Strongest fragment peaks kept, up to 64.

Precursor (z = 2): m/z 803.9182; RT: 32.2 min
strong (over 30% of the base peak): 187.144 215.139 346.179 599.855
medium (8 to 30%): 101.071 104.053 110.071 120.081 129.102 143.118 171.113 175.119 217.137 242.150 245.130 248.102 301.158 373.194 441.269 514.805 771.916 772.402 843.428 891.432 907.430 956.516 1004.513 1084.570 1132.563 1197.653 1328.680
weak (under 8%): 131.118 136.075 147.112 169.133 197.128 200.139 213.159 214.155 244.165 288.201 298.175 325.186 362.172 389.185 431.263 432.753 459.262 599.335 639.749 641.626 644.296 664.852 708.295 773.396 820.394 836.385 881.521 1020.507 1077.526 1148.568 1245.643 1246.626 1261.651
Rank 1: TLMLQIAKQEM[Oxidation]ER, confident, 99%
Modifications: oxidation on M11 | Chemical formula: C67H119N19O22S2 | Explained intensity: 62% | Bonds covered: 8 of 12 | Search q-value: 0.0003 | Protein match: Troponin I, cardiac muscle (Tnni3, P48787) | Position in protein: 52-64 | Protein's organism: Mus musculus | Precursor neutral mass: 1605.822 Da | Order taken from the database: T1-L2, Q9-E12
Marked peaks:
- immonium Q, 101.071
- immonium M, 104.053
- y1, 175.119
- a2, 187.144
- b2-H2O, 197.128
- internal-AK, 200.139
- internal-LQ-CO, 214.155
- b2, 215.139
- internal-LM-CO, 217.137
- internal-LQ, 242.150
- internal-LM, 245.130
- b3, 346.179
- b8-H2O(2+), 441.269
- b4, 459.262
- y5-CH4SO, 644.296
- y5, 708.295
- parent-CH4SO(2+), 771.916
- y6, 836.385
- y7-CH4SO, 843.428
- b8-H2O, 881.521
- y7, 907.430
- y8-CH4SO, 956.516
- y8, 1020.507
- y9-CH4SO, 1084.570
- y9, 1148.568
- y10-CH4SO, 1197.653
- y10, 1261.651

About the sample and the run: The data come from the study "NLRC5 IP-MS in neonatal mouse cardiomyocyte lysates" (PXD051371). The sample analysed here came from Mus musculus. Enzyme used for proteolysis: trypsin. Mass spectrometer: Q Exactive HF. Fragmentation method: HCD.